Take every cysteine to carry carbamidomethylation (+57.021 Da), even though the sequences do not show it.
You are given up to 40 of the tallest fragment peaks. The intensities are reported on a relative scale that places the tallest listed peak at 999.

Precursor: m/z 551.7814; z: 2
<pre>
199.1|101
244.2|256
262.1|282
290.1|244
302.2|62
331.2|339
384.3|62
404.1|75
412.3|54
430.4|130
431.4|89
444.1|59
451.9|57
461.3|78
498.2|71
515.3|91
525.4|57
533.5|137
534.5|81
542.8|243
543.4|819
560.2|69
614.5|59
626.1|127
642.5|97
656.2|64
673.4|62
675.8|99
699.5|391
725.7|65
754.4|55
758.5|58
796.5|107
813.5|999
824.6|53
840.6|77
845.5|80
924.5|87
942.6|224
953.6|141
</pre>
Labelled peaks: y2 at 244.2, a2 at 262.1, b2 at 290.1, y3 at 331.2, b3 at 404.1, y4-H2O at 412.3, y4 at 430.4, b4-NH3 at 444.1, b4 at 461.3, y5-H2O at 525.4, precursor-H2O++ at 542.8, y5 at 543.4, b5 at 560.2, y6 at 642.5, b6-NH3 at 656.2, b6 at 673.4, y7 at 699.5, b7-H2O at 754.4, y8-NH3 at 796.5, y8 at 813.5, y9-H2O at 924.5, y9 at 942.6
Putative peptide: CENGVLVSPK
Estimated probability: 0.99
Chemical formula: C46H79N13O16S
Precursor error: -0.5 ppm
Share of listed intensity explained: 76%
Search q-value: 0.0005
Observed mass: 1101.548 Da
Order not shown by the fragments: P9-K10

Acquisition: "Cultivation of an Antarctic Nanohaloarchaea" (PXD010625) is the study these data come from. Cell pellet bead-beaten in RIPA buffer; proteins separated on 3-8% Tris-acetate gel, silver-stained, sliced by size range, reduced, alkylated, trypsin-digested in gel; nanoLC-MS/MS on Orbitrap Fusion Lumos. Experimental condition: run type: fraction series; organism: Candidatus Nanohaloarchaeum antarcticus with Halorubrum lacusprofundi (enrichment co-culture); material: cells (whole cell protein extract); extract: SDS-PAGE gel slice, in-gel trypsin digest; fraction: gel slice 175-315 kDa. Protease used: trypsin. Data were collected on Orbitrap Fusion Lumos. MS2 resolution: low (0.5 m/z tolerance).